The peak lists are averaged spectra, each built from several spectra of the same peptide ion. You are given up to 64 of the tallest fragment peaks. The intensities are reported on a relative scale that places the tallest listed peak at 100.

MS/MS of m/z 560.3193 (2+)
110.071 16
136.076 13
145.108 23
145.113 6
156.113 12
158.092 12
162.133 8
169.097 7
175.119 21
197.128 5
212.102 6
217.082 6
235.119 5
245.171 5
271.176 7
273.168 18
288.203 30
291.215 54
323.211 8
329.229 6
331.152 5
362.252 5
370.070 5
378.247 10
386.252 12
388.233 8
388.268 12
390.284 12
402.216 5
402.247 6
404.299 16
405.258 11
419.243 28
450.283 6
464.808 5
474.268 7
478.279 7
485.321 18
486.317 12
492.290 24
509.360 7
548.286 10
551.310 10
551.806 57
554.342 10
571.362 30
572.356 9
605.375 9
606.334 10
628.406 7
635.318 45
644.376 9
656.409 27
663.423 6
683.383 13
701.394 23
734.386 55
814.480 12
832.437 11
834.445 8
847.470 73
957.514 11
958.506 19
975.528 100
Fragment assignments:
175.119  y1 +R
288.203  y2 +L
419.243  y3 +M
548.286  y4 +E
635.318  y5 +S
734.386  y6 +V
847.470  y7 +I
273.168  b1 +[+144.1021]-Q
386.252  b2 +I
485.321  b3 +V
572.356  b4 +S
701.394  b5 +E
832.437  b6 +M
158.092  y1-NH3
271.176  y2-NH3
402.216  y3-NH3
554.342  b4-H2O
683.383  b5-H2O
245.171  a1
551.310  prec-H2O++
551.806  prec-NH3++
217.082  int(SE)
145.108  tag ion
486.317  b3 13C
Sequence: [+144.1021]-QIVSEMLR - very strong
Chemical formula: C45[13C]3H86N13[15N]O14S
Calculated mass: 1118.6240 Da

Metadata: The sample was sourced from Plasmodium falciparum. Tandem mass spectra were obtained by HCD.